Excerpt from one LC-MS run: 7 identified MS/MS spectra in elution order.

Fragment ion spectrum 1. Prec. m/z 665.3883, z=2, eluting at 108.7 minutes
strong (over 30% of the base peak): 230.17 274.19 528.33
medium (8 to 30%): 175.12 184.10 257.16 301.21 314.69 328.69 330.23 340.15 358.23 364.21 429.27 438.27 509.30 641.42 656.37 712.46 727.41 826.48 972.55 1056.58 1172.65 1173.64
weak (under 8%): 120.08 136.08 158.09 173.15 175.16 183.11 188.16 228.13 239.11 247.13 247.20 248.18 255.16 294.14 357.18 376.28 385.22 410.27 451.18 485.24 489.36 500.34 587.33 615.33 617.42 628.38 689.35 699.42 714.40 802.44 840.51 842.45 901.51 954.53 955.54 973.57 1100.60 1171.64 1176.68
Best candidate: (+229.16)-QAVLAQTDVR
Est. probability: 0.99
Molecular formula: C54[13C]4H101N16[15N]O18; Explained intensity: 53%; Protein match: Plectin (PLEC, Q15149); Residues: 1326-1335; Peptide ends: one end was not made by the enzyme
Ion assignments:
158.09 y1-NH3
175.12 y1
230.17 tag ion
257.16 y2-NH3
274.19 y2
330.23 a1
358.23 b1
429.27 b2
500.34 a3
528.33 b3
641.42 b4
689.35 y6
712.46 b5
802.44 y7
840.51 b6
901.51 y8
954.53 y9-H2O
972.55 y9
1056.58 b8

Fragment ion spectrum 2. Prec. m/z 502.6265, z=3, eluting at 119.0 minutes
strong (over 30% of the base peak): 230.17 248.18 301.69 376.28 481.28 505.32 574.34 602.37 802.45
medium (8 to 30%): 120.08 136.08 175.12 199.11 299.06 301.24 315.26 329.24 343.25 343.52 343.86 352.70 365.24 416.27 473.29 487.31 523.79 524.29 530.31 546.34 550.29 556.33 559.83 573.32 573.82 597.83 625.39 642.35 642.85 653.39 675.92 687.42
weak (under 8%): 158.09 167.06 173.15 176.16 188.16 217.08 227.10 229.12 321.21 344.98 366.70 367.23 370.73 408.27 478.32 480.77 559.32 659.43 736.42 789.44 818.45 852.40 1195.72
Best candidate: (+229.16)-VSGTLDTPEK(+229.16) with an M+1 precursor
Est. probability: 0.99
Molecular formula: C60[13C]8H115N13[15N]2O22; Explained intensity: 58%; Protein match: MKI67 FHA domain-interacting nucleolar phosphoprotein (NIFK, Q9BYG3); Residues: 217-226
Ion assignments:
199.11 internal TP
217.08 internal DT
227.10 internal PE
229.12 internal LD
230.17 tag ion
301.24 a1
301.69 y3^2+
329.24 b1
376.28 y1
416.27 b2
473.29 b3
487.31 y2-H2O
505.32 y2
546.34 a4
556.33 b4-H2O
574.34 b4
602.37 y3
659.43 a5
687.42 b5
802.45 b6
818.45 y5

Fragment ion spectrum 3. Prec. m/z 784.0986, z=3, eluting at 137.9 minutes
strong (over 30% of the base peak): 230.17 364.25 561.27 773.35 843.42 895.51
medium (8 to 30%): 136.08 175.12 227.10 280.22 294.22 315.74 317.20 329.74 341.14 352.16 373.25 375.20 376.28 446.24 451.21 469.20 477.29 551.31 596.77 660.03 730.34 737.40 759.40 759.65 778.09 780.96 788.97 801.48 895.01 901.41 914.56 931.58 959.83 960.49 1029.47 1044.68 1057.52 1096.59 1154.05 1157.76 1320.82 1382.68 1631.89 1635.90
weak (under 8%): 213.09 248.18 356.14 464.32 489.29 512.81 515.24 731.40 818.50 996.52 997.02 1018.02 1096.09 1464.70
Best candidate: (+229.16)-SEDPDQQYLILNTARK(+229.16) with an M+1 precursor
Est. probability: 0.99
Molecular formula: C97[13C]8H171N25[15N]2O33; Explained intensity: 48%; Protein match: Vacuolar protein sorting-associated protein 35 (VPS35, Q96QK1); Residues: 500-515
Ion assignments:
136.08 immonium Y
230.17 tag ion
317.20 b1
341.14 internal PDQ
376.28 y1
446.24 b2
469.20 internal PDQQ
561.27 b3
773.35 b5
778.09 parent-NH3^3+
788.97 y11^2+
801.48 y5-NH3
818.50 y5
895.01 y13^2+
895.51 y13^2+ isotope
901.41 b6
914.56 y6-NH3
931.58 y6
1029.47 b7
1044.68 y7
1157.76 y8
1320.82 y9

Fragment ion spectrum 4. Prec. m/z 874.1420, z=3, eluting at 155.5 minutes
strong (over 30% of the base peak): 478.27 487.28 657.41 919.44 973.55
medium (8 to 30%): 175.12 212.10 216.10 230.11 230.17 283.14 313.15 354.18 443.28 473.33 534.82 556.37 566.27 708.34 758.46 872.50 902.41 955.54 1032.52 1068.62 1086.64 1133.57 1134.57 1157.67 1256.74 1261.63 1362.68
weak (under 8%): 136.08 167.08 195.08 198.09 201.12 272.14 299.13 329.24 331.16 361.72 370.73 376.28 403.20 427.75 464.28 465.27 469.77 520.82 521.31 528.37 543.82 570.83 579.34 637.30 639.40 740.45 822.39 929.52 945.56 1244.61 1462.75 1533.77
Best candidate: (+229.16)-VNLTTNTIAVTQTLPNAAYNNR with an M+2 precursor
Est. probability: 0.99
Molecular formula: C110[13C]4H189N32[15N]O37; Explained intensity: 75%; Protein match: Olfactomedin-4 (OLFM4, Q6UX06); Residues: 351-372
Ion assignments:
136.08 immonium Y
175.12 y1
198.09 internal TN-H2O
201.12 internal VT
212.10 internal PN
216.10 internal TN
230.11 internal TQ
230.17 tag ion
272.14 y2-NH3
283.14 internal PNA
313.15 internal TQT-H2O
329.24 b1
331.16 internal TQT
354.18 internal PNAA
403.20 y3
443.28 b2
528.37 a3
556.37 b3
566.27 y4
637.30 y5
639.40 b4-H2O
657.41 b4
708.34 y6
740.45 b5-H2O
758.46 b5
822.39 y7
872.50 b6
902.41 y8-NH3
919.44 y8
945.56 a7
955.54 b7-H2O
973.55 b7
1032.52 y9
1068.62 b8-H2O
1086.64 b8
1133.57 y10
1134.57 y10 isotope
1157.67 b9
1244.61 y11-NH3
1256.74 b10
1261.63 y11
1362.68 y12

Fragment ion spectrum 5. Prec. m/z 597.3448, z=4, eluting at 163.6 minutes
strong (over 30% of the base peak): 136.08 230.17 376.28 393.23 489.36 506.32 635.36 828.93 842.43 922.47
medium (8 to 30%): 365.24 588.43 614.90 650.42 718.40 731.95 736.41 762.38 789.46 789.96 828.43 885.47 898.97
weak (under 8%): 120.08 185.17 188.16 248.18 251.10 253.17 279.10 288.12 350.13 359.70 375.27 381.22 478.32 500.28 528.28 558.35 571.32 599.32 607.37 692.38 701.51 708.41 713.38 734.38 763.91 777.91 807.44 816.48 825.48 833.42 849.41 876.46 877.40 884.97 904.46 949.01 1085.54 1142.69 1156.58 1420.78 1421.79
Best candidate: (+229.16)-YLETADYAIREEIVLK(+229.16) with an M+2 precursor
Est. probability: 0.99
Molecular formula: C104[13C]8H180N22[15N]2O32; Explained intensity: 79%; Protein match: AP-2 complex subunit alpha-1 (AP2A1, O95782); Residues: 412-427
Ion assignments:
136.08 immonium Y
230.17 tag ion
251.10 internal DY-CO
279.10 internal DY
288.12 internal TAD
350.13 internal ADY
365.24 a1
376.28 y1
393.23 b1
478.32 a2
489.36 y2
506.32 b2
528.28 internal IREE
558.35 y7^2+
588.43 y3
607.37 a3
614.90 y8^2+
635.36 b3
650.42 y9^2+
701.51 y4
708.41 a4
713.38 b10^2+
718.40 b4-H2O
731.95 y10^2+
736.41 b4
777.91 b11^2+
789.46 y11^2+
789.96 y11^2+ isotope
807.44 b5
833.42 b12-H2O^2+
842.43 b12^2+
898.97 b13^2+
904.46 b6-H2O
922.47 b6
1085.54 b7
1156.58 b8

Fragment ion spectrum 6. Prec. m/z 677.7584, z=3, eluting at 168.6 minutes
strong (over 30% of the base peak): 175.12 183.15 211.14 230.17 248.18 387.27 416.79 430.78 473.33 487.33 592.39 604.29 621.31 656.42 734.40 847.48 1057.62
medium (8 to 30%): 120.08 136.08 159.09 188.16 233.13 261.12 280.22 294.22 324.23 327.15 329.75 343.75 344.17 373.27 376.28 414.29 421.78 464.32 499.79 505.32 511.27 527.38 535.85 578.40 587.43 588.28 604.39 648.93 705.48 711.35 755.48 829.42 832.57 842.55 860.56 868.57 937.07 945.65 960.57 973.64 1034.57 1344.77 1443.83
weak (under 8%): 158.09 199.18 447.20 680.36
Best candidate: (+229.16)-K(+229.16)VSSLPLLLPYWR with an M+1 precursor
Est. probability: 0.99
Molecular formula: C93[13C]8H162N20[15N]2O21; Explained intensity: 64%; Protein match: Isoamyl acetate-hydrolyzing esterase 1 homolog (IAH1, Q2TAA2); Residues: 219-231
Ion assignments:
136.08 immonium Y
158.09 y1-NH3
159.09 immonium W
175.12 y1
183.15 internal LP-CO
211.14 internal LP
230.17 tag ion
233.13 internal PY-CO
261.12 internal PY
294.22 b1^2+
324.23 internal LPL
343.75 b2^2+
344.17 y2-NH3
387.27 b3^2+
421.78 b4-H2O^2+
430.78 b4^2+
447.20 internal PYW
487.33 b5^2+
535.85 b6^2+
587.43 b1
592.39 b7^2+
604.29 y4-NH3
621.31 y4
648.93 b8^2+
705.48 b9^2+
734.40 y5
832.57 a4
842.55 b4-H2O
847.48 y6
860.56 b4
945.65 a5
960.57 y7
973.64 b5
1057.62 y8
1344.77 y11
1443.83 y12

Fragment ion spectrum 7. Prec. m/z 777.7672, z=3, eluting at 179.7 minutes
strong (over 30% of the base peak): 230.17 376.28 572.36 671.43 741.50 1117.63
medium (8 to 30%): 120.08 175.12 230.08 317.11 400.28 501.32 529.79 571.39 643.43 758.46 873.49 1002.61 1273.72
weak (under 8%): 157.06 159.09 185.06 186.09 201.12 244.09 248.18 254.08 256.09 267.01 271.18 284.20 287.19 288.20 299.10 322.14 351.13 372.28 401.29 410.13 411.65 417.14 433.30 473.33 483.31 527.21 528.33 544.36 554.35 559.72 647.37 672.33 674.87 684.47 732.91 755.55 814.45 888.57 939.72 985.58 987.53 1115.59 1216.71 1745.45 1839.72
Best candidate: (+229.16)-GLTAVSN(+0.98)NAGVDNFGLGLLLR
Est. probability: 0.95
Molecular formula: C100[13C]4H172N27[15N]O32; Explained intensity: 79%; Protein match: Succinyl-CoA:3-ketoacid coenzyme A transferase 1, mitochondrial (OXCT1, P55809); Residues: 84-104
Ion assignments:
120.08 immonium F
175.12 y1
186.09 internal NA
230.08 internal N(+0.98)N
230.17 tag ion
271.18 y2-NH3
284.20 internal LGL
287.19 b1
288.20 y2
299.10 internal SN(+0.98)N-H2O
317.11 internal SN(+0.98)N
372.28 a2
400.28 b2
401.29 y3
473.33 a3
483.31 b3-H2O
501.32 b3
544.36 a4
554.35 b4-H2O
571.39 y5
572.36 b4
643.43 a5
671.43 b5
684.47 y6
741.50 y7
758.46 b6
873.49 b7
888.57 y8
985.58 y9-NH3
987.53 b8
1002.61 y9
1115.59 b10
1117.63 y10
1216.71 y11
1273.72 y12

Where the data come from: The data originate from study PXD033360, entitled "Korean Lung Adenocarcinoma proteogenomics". Organism of origin: Homo sapiens. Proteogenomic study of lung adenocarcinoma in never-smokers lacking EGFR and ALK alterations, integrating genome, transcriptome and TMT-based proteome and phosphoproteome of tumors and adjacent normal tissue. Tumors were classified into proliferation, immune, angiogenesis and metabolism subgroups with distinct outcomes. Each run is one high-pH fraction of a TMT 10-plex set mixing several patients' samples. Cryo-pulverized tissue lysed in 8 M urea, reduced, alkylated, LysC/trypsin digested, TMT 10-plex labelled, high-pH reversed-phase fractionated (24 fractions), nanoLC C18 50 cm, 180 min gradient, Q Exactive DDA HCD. Sample conditions: material: lung tissue; clinical group: never-smoker lung adenocarcinoma without EGFR or ALK alteration; extract: tryptic peptides, high-pH reversed-phase fraction, global proteome; fraction: 13. Proteins were digested with trypsin. For these measurements the instrument was Q Exactive and fragmentation was done by HCD.